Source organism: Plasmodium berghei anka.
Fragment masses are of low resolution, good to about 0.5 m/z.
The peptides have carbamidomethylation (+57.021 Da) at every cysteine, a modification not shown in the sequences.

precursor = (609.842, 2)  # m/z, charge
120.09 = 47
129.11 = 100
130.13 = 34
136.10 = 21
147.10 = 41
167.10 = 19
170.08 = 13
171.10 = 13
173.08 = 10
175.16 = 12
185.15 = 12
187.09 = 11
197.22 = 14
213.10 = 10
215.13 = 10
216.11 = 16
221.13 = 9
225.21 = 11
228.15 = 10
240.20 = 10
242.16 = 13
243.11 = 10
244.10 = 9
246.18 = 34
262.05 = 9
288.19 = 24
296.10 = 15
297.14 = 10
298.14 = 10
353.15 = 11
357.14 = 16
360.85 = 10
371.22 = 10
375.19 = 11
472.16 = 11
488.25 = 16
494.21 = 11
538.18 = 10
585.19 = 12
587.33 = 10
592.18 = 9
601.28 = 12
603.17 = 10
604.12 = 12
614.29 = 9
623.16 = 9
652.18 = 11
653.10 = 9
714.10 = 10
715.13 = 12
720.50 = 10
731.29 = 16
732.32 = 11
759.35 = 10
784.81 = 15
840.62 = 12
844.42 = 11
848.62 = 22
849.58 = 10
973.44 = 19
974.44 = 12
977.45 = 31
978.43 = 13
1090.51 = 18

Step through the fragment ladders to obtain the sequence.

Precursor m/z 609.842, charge 2+, neutral mass 1217.669 Da.

y series, C-terminal end first, starting from the mass of water plus a proton (19.018):
y1 147.10: +128.08 = K/Q
y2 246.18: +99.08 = V
y3 375.19: +129.01 = E
y4 488.25: +113.06 = L/I
y5 587.33: +99.08 = V
y? 977.45: +390.12 = a gap, left open
y? 1090.51: +113.06 = L/I
Final y -> MH+: 128.17 = K/Q

Starting from a proton (1.007), the b series reads from the N-terminus:
b2 242.16: +241.15 = a gap that may be K/Q + L/I (this step gives no order)
b3 371.22: +129.06 = E
b? 731.29: +360.07 = a gap, left open
b? 844.42: +113.13 = L/I
b? 973.44: +129.02 = E
What is left from the last b ion to MH+ less water: 227.23 = a gap that may be A + R, or K/Q + V, or L/I + N (this step gives no order)

b 371.22 plus y 587.33 differs from the neutral mass plus two protons by 261.13 = a gap that may be C(+57.02) + T, or F + N, or M(+15.99) + N (this step gives no order)

Result: (K/Q)LE{261.13}VLEV(K/Q), incomplete where a mass is shown. Each L may be isoleucine.

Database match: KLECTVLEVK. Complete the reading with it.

C(cam)T accounts for the 261.13 gap (calc. 261.078).
Calculated mass 1217.669 Da; observed 1217.669 Da.

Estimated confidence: 99%
Peak annotations: {"y_1-H2O": 129.11, "y_1": 147.10, "y_2": 246.18, "y_8": 977.45, "b_8": 973.44, "y_9": 1090.51, "y_3-H2O": 357.14, "b_6": 731.29, "y_4": 488.25, "y_8 isotope": 978.43, "b_2": 242.16, "b_8 isotope": 974.44, "b_3-H2O": 353.15, "b_7": 844.42, "y_3": 375.19, "y_2-H2O": 228.15, "y_5": 587.33, "b_3": 371.22, "b_5-H2O": 614.29}